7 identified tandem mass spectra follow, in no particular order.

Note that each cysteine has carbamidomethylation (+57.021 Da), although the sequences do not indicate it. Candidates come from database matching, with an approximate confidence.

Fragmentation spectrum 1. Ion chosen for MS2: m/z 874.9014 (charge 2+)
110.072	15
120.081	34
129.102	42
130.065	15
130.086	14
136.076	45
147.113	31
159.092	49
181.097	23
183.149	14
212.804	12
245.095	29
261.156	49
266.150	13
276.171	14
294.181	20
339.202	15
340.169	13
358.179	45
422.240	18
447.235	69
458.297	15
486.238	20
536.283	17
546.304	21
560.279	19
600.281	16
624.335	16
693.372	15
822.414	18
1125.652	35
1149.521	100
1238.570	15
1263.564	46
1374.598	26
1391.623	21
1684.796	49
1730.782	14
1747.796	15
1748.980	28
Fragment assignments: 147.113 = y1+ | 261.156 = y2+ | 447.235 = y3+ | 546.304 = y4+ | 693.372 = y5+ | 822.414 = y6+ | 1149.521 = y9+ | 1263.564 = y10+ | 1391.623 = y11+ | 245.095 = b2+ | 358.179 = b3+ | 486.238 = b4+ | 600.281 = b5+ | 129.102 = y1-H2O+ | 130.086 = y1-NH3+ | 1374.598 = y11-NH3+ | 181.097 = b2-CH4SO+ | 294.181 = b3-CH4SO+ | 340.169 = b3-H2O+ | 422.240 = b4-CH4SO+ | 536.283 = b5-CH4SO+ | 1238.570 = b11-CH4SO+ | 339.202 = int(PLQ) | 120.081 = F immonium | 159.092 = W immonium
Call: M[+15.9949]PLQNPDDEFVWNK [0.99]
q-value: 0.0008

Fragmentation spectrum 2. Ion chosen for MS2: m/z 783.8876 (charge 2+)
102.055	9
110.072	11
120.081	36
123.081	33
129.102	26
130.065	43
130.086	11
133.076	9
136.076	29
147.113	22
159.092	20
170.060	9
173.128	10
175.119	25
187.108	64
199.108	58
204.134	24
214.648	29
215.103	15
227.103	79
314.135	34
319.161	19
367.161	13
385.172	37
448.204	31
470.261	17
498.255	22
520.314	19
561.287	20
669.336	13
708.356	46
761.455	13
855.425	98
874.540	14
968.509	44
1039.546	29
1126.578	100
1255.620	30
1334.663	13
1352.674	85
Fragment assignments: 147.113 = y1+ | 204.134 = y2+ | 319.161 = y3+ | 448.204 = y4+ | 561.287 = y5+ | 708.356 = y6+ | 855.425 = y7+ | 968.509 = y8+ | 1039.546 = y9+ | 1126.578 = y10+ | 1255.620 = y11+ | 1352.674 = y12+ | 215.103 = b2+ | 129.102 = y1-H2O+ | 130.086 = y1-NH3+ | 1334.663 = y12-H2O+ | 187.108 = a2+ | 199.108 = int(PE-CO) | 227.103 = int(PE) | 314.135 = int(PES) | 385.172 = int(PESA) | 498.255 = int(PESAI) | 102.055 = E immonium | 120.081 = F immonium
Call: DVPESAIFFIEDGK [0.99]
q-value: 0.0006

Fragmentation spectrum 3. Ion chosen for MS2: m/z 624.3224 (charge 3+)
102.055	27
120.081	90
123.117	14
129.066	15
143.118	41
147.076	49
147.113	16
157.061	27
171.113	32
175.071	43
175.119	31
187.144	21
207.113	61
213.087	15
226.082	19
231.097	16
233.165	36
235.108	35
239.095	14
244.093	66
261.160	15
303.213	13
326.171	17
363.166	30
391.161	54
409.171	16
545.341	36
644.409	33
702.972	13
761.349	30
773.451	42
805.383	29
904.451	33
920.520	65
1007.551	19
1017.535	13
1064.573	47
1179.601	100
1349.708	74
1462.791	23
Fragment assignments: 175.119 = y1+ | 303.213 = y2+ | 545.341 = y4+ | 644.409 = y5+ | 773.451 = y6+ | 920.520 = y7+ | 1007.551 = y8+ | 1064.573 = y9+ | 1179.601 = y10+ | 1349.708 = y12+ | 1462.791 = y13+ | 175.071 = b2+ | 409.171 = b4+ | 157.061 = b2-H2O+ | 244.093 = b3-H2O+ | 391.161 = b4-H2O+ | 147.076 = a2+ | 143.118 = int(IG-CO) | 171.113 = int(IG) | 207.113 = int(SF-CO) | 233.165 = int(FI-CO) | 235.108 = int(SF) | 261.160 = int(FI) | 102.055 = E immonium | 120.081 = F immonium
Call: SSSFIGLDGSFEVELKR [0.99]
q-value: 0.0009

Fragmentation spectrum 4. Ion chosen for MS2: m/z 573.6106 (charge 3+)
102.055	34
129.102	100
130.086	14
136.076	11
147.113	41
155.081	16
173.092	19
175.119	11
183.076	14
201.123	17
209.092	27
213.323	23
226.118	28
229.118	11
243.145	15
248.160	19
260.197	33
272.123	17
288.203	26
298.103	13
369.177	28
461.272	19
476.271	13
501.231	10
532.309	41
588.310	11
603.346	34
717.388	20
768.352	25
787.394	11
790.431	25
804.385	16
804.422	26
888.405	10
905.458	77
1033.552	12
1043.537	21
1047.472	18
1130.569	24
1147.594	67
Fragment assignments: 147.113 = y1+ | 248.160 = y2+ | 461.272 = y4+ | 532.309 = y5+ | 603.346 = y6+ | 717.388 = y7+ | 804.422 = y8+ | 129.102 = y1-H2O+ | 130.086 = y1-NH3+ | 787.394 = y8-NH3+ | 183.076 = b2-H2O+ | 298.103 = b3-H2O+ | 768.352 = b7-H2O+ | 102.055 = a1+ | 173.092 = a2+ | 501.231 = int(KNEE)
Call: EADVKNEESNAANVTK [0.90]
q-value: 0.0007

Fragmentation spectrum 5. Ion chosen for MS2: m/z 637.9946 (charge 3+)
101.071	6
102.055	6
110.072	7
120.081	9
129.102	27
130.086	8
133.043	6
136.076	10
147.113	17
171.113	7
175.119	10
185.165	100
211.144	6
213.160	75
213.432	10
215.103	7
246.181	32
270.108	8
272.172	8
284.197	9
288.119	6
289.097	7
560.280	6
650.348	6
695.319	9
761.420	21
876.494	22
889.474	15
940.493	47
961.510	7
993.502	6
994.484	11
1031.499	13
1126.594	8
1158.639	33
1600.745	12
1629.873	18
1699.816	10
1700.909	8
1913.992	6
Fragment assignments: 147.113 = y1+ | 246.181 = y2+ | 940.493 = y8+ | 1126.594 = y10+ | 1600.745 = y14+ | 1699.816 = y15+ | 213.160 = b2+ | 129.102 = y1-H2O+ | 130.086 = y1-NH3+ | 876.494 = y8-CH4SO+ | 185.165 = a2+ | 215.103 = int(VD) | 289.097 = int(CQ) | 695.319 = int(PHM[+15.9949]VVD) | 101.071 = Q immonium | 110.072 = H immonium | 133.043 = C(cam) immonium
Call: VLVDACQSVPHM[+15.9949]VVDVK [0.90]
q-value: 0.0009

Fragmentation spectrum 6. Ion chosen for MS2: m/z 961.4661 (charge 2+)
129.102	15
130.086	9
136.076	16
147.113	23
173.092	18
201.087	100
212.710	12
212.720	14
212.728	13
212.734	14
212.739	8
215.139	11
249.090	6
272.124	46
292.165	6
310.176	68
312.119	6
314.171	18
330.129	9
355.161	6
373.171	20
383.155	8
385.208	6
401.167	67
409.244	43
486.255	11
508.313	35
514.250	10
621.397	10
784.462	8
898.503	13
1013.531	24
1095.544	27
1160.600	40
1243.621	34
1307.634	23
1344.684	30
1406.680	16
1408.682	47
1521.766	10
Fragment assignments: 147.113 = y1+ | 310.176 = y2+ | 409.244 = y3+ | 508.313 = y4+ | 621.397 = y5+ | 784.462 = y6+ | 898.503 = y7+ | 1013.531 = y8+ | 1160.600 = y9+ | 1307.634 = y10+ | 1408.682 = y11+ | 1521.766 = y12+ | 201.087 = b2+ | 272.124 = b3+ | 401.167 = b4+ | 514.250 = b5+ | 129.102 = y1-H2O+ | 130.086 = y1-NH3+ | 292.165 = y2-H2O+ | 1344.684 = y11-CH4SO+ | 383.155 = b4-H2O+ | 173.092 = a2+ | 373.171 = a4+ | 486.255 = a5+ | 215.139 = int(IT) | 249.090 = int(TM[+15.9949]) | 312.119 = int(EAE-H2O) | 314.171 = int(AEI) | 330.129 = int(EAE) | 136.076 = Y immonium
Call: AEAEITM[+15.9949]FDNYIVVYK [0.99]
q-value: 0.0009

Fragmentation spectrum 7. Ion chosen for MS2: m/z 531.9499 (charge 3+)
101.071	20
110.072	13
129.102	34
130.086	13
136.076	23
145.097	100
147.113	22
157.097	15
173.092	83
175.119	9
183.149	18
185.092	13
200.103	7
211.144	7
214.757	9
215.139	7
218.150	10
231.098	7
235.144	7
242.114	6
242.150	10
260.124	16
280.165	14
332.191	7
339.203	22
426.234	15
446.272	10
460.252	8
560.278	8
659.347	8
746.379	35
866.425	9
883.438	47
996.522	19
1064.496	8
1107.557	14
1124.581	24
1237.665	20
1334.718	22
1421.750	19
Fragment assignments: 147.113 = y1+ | 218.150 = y2+ | 332.191 = y3+ | 460.252 = y5+ | 659.347 = y7+ | 746.379 = y8+ | 883.438 = y9+ | 996.522 = y10+ | 1124.581 = y11+ | 1237.665 = y12+ | 1334.718 = y13+ | 1421.750 = y14+ | 173.092 = b2+ | 260.124 = b3+ | 129.102 = y1-H2O+ | 130.086 = y1-NH3+ | 1107.557 = y11-NH3+ | 242.114 = b3-H2O+ | 145.097 = a2+ | 157.097 = int(SP-CO) | 183.149 = int(PI-CO) | 185.092 = int(SP) | 200.103 = int(QA) | 211.144 = int(PI) | 242.150 = int(IQ) | 339.203 = int(PIQ) | 426.234 = int(SPIQ) | 101.071 = Q immonium | 110.072 = H immonium
Call: TASPIQIHSQAGANAK [0.99]
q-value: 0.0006
Protein: Essential for potexvirus accumulation 1 (NbEXA1, A0A679AK42)

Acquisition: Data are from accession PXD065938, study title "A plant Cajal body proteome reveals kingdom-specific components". The sample is from Nicotiana benthamiana. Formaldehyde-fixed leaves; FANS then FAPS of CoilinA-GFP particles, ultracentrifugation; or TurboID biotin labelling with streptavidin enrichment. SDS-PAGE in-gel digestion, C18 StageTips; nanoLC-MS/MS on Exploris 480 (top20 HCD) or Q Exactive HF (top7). Digestion enzyme: trypsin. These are deconvoluted peaks, so an ion of higher charge, the precursor included, can appear at its 1+ m/z.